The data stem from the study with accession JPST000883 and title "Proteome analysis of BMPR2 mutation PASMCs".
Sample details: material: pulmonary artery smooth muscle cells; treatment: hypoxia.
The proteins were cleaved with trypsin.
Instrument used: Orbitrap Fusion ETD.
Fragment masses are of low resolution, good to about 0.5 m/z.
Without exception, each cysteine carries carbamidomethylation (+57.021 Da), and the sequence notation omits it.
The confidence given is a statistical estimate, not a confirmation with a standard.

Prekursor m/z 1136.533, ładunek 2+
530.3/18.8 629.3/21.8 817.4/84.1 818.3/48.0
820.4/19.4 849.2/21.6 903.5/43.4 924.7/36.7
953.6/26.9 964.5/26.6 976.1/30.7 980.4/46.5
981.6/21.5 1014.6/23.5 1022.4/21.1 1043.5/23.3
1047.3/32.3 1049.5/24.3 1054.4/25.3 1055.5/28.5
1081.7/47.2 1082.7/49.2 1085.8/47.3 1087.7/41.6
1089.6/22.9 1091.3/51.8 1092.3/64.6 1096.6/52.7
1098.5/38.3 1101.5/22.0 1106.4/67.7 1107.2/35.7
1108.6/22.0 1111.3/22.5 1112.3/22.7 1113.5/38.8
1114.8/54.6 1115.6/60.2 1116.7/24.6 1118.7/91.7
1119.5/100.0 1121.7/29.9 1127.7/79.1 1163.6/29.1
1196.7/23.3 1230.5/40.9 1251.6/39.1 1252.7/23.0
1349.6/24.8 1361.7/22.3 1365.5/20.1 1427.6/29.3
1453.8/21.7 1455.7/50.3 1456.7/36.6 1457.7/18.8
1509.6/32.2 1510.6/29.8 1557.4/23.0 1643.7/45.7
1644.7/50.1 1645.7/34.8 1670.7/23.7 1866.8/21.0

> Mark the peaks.
817.4 (y7) | 1127.7 (prec-H2O++) | 1455.7 (b13) | 818.3 (y7 M+1) | 980.4 (y8) | 1251.6 (y11) | 1456.7 (b13 M+1) | 1509.6 (y14) | 1510.6 (y14 M+1) | 1427.6 (a13) | 1049.5 (b19++) | 1252.7 (y11 M+1) | 981.6 (y8 M+1) | 1365.5 (y12) | 820.4 (b7)

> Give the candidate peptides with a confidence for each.
SRYPVCGSNGITYPSGCQLR, probability 99%

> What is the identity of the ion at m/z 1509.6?
mz=1509.6; ion=y14; description=the last 14 residues (GSNGITYPSGCQLR), charge 1+

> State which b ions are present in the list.
b7, b13 and b19.

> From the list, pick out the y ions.
y7, y8, y11, y12 and y14.

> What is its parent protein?
Insulin-like growth factor-binding protein 7 (Igfbp7, Q61581), residues 114 to 133.